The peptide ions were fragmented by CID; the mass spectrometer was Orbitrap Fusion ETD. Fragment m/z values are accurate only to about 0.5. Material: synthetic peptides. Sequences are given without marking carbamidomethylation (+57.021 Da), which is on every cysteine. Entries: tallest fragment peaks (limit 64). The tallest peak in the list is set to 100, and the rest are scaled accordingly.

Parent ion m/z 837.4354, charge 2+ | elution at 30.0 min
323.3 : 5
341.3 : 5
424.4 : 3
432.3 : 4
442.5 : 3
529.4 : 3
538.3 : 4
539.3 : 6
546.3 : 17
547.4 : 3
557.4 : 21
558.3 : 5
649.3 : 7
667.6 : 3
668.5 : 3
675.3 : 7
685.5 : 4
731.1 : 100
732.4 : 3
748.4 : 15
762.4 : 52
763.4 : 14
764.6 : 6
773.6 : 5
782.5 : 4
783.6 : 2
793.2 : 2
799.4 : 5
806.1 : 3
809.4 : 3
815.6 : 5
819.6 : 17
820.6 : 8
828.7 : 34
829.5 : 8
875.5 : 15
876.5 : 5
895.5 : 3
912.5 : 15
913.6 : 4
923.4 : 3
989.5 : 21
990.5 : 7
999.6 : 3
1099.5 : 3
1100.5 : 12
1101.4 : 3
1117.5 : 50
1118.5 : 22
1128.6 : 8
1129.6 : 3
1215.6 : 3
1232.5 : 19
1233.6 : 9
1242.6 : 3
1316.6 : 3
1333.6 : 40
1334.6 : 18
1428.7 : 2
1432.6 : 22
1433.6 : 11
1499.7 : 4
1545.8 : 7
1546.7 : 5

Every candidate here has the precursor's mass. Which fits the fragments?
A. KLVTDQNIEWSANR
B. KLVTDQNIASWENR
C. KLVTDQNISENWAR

The answer is C. b and y ions with a match: 17 for A, 17 for B and 24 for C.

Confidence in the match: 0.99
Fragment annotation: 432.3 (y3), 546.3 (y4), 675.3 (y5), 762.4 (y6), 875.5 (y7), 989.5 (y8), 1117.5 (y9), 1232.5 (y10), 1333.6 (y11), 1432.6 (y12), 1545.8 (y13), 773.6 (y13²⁺), 341.3 (b3), 557.4 (b5), 685.5 (b6), 799.4 (b7), 912.5 (b8), 999.6 (b9), 1128.6 (b10), 1242.6 (b11), 1428.7 (b12), 1499.7 (b13), 1099.5 (y9-H2O), 1100.5 (y9-NH3), 1215.6 (y10-NH3), 1316.6 (y11-NH3), 323.3 (b3-H2O), 424.4 (b4-H2O), 539.3 (b5-H2O), 782.5 (b7-NH3), 895.5 (b8-NH3), 529.4 (a5), 828.7 (precursor-H2O²⁺), 547.4 (y4 13C), 558.3 (b5 13C), 763.4 (y6 13C), 783.6 (b7-NH3 13C), 876.5 (y7 13C), 913.6 (b8 13C), 990.5 (y8 13C), 1101.4 (y9-NH3 13C), 1118.5 (y9 13C), 1129.6 (b10 13C), 1233.6 (y10 13C), 1334.6 (y11 13C), 1433.6 (y12 13C), 1546.7 (y13 13C)